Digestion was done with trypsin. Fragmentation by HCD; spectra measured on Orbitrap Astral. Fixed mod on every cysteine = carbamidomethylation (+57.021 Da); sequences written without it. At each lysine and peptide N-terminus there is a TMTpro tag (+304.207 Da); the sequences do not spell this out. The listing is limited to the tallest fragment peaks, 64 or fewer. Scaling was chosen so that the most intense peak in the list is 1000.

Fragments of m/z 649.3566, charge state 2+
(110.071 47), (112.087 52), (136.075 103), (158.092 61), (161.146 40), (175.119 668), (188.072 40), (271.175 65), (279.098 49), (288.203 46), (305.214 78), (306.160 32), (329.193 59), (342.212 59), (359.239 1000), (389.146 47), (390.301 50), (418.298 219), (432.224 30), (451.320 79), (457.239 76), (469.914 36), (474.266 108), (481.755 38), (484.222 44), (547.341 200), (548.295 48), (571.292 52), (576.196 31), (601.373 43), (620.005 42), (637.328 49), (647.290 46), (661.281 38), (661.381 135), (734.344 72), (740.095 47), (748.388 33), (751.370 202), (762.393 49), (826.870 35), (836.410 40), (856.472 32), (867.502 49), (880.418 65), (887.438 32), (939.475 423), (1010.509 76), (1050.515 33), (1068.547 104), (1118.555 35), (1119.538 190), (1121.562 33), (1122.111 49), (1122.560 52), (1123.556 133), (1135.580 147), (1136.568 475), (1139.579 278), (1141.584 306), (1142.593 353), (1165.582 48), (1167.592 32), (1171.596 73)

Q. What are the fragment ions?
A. y1 +R = 175.12; y2 +I = 288.20; y3 +A = 359.24; y4 +D = 474.27; y5 +Y = 637.33; y6 +N = 751.37; y7 +E = 880.42; b1 +L = 418.30; b2 +E = 547.34; b3 +N = 661.38; b5 +YD = 939.48; b6 +A = 1010.51; y1-NH3 = 158.09; y2-NH3 = 271.18; y3-NH3 = 342.21; y4-NH3 = 457.24; y6-NH3 = 734.34; a1 = 390.30; int YD = 279.10; immonium R-NH3 = 112.09; immonium Y = 136.08; tag ion = 305.21

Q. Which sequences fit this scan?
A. LENYDAIR [0.99]

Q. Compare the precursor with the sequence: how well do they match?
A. Against the calculated m/z of 649.3572, the error is -0.9 ppm.